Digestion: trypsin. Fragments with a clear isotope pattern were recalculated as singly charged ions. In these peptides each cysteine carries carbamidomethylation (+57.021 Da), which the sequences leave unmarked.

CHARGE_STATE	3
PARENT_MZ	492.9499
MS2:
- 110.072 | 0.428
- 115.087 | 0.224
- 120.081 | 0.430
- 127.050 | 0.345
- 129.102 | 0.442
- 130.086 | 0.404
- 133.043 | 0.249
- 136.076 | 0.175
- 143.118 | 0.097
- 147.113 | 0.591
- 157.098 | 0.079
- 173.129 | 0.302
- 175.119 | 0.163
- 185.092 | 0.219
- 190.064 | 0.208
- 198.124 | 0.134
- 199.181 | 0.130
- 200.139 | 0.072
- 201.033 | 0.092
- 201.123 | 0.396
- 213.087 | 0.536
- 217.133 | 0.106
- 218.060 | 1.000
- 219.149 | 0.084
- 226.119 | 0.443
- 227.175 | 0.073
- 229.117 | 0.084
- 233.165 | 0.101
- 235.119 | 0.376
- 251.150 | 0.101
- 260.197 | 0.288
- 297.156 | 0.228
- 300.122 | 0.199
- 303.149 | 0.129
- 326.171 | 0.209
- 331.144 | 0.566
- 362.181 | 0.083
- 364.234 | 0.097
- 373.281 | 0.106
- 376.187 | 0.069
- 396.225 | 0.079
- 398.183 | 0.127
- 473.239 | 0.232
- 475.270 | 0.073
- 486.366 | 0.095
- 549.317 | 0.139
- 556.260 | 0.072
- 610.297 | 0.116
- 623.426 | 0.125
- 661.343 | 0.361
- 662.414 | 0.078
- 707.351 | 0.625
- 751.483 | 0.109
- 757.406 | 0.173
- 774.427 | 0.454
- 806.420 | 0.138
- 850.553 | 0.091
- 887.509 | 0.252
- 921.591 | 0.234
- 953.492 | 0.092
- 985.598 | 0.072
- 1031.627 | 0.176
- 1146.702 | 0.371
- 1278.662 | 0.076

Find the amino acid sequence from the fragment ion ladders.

The neutral mass calculated from the precursor m/z 492.9499 and charge 3+ is 1475.828 Da.

Reading the y ions from the C-terminus, with water plus a proton (19.018) as the start:
y1 147.113: +128.095 = K
y2 260.197: +113.084 = L/I
y3 373.281: +113.084 = L/I
y4 486.366: +113.085 = L/I
y5 623.426: +137.060 = H
y6 751.483: +128.057 = Q
y7 850.553: +99.070 = V
y8 921.591: +71.038 = A
y10 1146.702: +225.111 = tentatively P + Q, order unknown
From the final y ion to the whole peptide (MH+): 330.13 = residues left unassigned

b ions in order from the N-terminus, measured from a proton (1.007):
b2 218.060: +217.053 = tentatively C(+57.02) + G, order unknown
b3 331.144: +113.084 = L/I
b5 556.260: +225.116 = tentatively P + Q, order unknown

From these steps alone: {217.053}L{225.116}AVQHLLLK. I and L are not distinguished.

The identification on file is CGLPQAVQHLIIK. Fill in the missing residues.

The gap of 217.053 is C(cam)G, calculated 217.052.
The gap of 225.116 is PQ, calculated 225.111.
The whole peptide comes to 1475.828 Da, against 1475.828 measured.

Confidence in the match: 0.99
Annotation:
| m/z | ion |
|---|---|
| 110.07 | H immonium |
| 129.10 | y1-18 |
| 130.09 | y1-17 |
| 133.04 | a1 |
| 147.11 | y1 |
| 190.06 | a2 |
| 218.06 | b2 |
| 260.20 | y2 |
| 297.16 | int PQA |
| 303.15 | a3 |
| 331.14 | b3 |
| 364.23 | int HLI |
| 373.28 | y3 |
| 396.23 | int GLPQ |
| 486.37 | y4 |
| 556.26 | b5 |
| 623.43 | y5 |
| 661.34 | int PQAVQH |
| 751.48 | y6 |
| 850.55 | y7 |
| 921.59 | y8 |
| 1146.70 | y10 |